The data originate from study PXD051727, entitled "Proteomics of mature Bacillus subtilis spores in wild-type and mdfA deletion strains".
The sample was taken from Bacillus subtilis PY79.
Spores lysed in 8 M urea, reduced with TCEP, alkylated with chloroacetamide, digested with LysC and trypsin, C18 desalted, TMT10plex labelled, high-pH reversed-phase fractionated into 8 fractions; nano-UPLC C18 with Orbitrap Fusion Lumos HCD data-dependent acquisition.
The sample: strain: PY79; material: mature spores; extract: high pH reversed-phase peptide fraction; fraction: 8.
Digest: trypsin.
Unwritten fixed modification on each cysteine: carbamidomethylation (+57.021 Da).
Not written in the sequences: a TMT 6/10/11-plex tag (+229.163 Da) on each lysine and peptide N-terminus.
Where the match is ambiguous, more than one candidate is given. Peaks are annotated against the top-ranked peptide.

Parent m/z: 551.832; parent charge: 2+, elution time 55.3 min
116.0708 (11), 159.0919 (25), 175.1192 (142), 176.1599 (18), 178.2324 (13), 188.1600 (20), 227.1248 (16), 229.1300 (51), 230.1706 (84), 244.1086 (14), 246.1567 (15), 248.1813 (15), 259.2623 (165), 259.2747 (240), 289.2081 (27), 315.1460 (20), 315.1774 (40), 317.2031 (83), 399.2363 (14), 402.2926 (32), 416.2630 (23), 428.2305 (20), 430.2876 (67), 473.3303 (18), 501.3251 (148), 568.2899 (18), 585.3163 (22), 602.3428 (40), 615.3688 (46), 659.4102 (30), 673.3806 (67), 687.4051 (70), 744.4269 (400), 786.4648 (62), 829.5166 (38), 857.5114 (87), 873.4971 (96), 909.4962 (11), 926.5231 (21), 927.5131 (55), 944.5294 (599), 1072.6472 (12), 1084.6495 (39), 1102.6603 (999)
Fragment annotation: 175.1192 y1 +R | 246.1567 y2 +A | 416.2630 y4 +GI | 602.3428 y5 +W | 673.3806 y6 +A | 786.4648 y7 +I | 317.2031 b1 +S | 430.2876 b2 +I | 501.3251 b3 +A | 687.4051 b4 +W | 744.4269 b5 +G | 857.5114 b6 +I | 229.1300 y2-NH3 | 399.2363 y4-NH3 | 585.3163 y5-NH3 | 289.2081 a1 | 402.2926 a2 | 473.3303 a3 | 659.4102 a4 | 829.5166 a6 | 1102.6603 p | 315.1460 int. AWG | 428.2305 int. IAWG | 159.0919 imm. W | 230.1706 tag ion
Peptide matches:
1. SIAWGIAR, probability 99%
Explained intensity: 64% | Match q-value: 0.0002 | Measured neutral mass: 1101.649 Da